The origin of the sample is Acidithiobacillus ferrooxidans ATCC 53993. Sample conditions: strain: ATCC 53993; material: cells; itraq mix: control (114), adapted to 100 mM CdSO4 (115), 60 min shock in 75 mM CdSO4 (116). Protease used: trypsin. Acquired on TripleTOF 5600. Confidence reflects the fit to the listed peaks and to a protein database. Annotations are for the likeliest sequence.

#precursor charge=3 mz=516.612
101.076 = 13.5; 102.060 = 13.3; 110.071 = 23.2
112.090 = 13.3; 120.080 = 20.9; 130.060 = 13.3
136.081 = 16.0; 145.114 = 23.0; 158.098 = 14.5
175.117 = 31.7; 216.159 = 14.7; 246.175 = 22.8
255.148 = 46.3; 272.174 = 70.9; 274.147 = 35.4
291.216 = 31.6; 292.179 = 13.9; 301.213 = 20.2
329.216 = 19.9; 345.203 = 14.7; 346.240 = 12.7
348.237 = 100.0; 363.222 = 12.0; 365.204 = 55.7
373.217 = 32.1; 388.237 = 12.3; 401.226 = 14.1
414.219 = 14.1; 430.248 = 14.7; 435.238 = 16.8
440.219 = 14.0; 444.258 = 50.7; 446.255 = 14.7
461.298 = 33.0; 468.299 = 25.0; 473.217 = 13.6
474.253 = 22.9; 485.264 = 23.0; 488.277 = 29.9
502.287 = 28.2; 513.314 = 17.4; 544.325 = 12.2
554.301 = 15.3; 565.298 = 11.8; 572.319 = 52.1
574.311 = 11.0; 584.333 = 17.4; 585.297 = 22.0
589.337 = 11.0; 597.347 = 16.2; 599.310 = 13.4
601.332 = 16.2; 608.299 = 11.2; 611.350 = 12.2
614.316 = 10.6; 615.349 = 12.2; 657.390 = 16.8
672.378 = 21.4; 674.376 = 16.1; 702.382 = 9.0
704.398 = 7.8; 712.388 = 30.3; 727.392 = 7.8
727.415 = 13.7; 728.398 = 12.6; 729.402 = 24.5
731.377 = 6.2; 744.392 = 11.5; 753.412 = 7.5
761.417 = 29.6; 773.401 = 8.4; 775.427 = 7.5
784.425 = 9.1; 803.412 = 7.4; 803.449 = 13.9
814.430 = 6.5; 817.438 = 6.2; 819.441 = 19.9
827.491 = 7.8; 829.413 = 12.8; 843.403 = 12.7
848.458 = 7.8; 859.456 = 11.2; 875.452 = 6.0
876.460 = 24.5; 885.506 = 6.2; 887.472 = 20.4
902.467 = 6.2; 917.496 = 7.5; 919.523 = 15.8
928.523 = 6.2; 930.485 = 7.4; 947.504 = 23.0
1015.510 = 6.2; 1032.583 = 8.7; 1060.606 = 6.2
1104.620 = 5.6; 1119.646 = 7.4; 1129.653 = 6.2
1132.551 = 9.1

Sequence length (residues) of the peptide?
Peptide length = 12 residues.

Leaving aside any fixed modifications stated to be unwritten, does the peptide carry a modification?
Yes. To be listed: an iTRAQ 4-plex tag on the N-terminus.

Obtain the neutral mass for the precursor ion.
M = (m/z − 1.00728) × 3 = 1546.814 Da.

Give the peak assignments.
175.117: y1 +R, 272.174: y2 +P, 601.332: y5 +LSE, 672.378: y6 +A, 819.441: y7 +F, 729.402: b5, 365.204: b5²⁺, 876.460: b6 +F, 947.504: b7 +A, 474.253: b7²⁺, 1060.606: b8 +L, 574.311: b9²⁺ +S, 255.148: y2-NH3, 468.299: b3-NH3, 597.347: b4-NH3, 712.388: b5-NH3, 859.456: b6-NH3, 930.485: b7-NH3, 120.080: imm F

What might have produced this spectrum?
[iTRAQ4plex]-ALREDFALSEPR - 99%